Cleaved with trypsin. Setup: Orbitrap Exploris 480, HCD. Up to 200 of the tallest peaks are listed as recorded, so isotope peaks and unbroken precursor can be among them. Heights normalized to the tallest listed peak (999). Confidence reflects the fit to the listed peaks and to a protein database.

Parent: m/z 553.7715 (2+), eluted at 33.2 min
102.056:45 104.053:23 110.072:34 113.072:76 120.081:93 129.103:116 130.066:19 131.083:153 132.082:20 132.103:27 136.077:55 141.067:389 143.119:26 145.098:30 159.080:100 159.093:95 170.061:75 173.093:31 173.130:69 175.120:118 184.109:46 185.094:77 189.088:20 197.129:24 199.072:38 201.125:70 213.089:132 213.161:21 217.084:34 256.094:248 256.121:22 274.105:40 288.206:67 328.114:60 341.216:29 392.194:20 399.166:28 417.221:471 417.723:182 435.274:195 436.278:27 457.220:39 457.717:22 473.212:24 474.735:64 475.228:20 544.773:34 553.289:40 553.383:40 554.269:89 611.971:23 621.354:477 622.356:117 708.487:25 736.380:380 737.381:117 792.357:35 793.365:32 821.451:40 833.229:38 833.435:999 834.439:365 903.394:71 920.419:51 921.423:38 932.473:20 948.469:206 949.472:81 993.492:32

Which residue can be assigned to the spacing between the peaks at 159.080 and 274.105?
The observed gap, 115.025, agrees with the residue mass of aspartate (D), 115.027.

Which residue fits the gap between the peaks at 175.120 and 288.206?
Here the gap is 113.086, a match for leucine or isoleucine (L/I) with its residue mass of 113.084.

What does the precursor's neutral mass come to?
The m/z less the proton mass (1.00728), all multiplied by 2, is 1105.528 Da.

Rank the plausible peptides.
GTDPDWFLR 99%

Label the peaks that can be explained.
175.120 = y(1)+, 288.206 = y(2)+, 435.274 = y(3)+, 621.354 = y(4)+, 736.380 = y(5)+, 833.435 = y(6)+, 417.221 = y(6)++, 948.469 = y(7)+, 474.735 = y(7)++, 159.080 = b(2)+, 274.105 = b(3)+, 141.067 = b(2)-H2O+, 256.094 = b(3)-H2O+, 131.083 = a(2)+, 185.094 = int(DP-CO), 189.088 = int(TD-CO), 199.072 = int(TD-H2O), 213.089 = int(DP), 217.084 = int(TD), 328.114 = int(DPD), 399.166 = int(PDW), 120.081 = imm(F), 159.093 = imm(W), 417.723 = y(6)++ isotope, 436.278 = y(3)+ isotope, 622.356 = y(4)+ isotope, 737.381 = y(5)+ isotope, 834.439 = y(6)+ isotope, 949.472 = y(7)+ isotope

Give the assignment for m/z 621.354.
The ion at m/z 621.354 is y(4)+, corresponding to the last 4 residues (WFLR), charge 1+.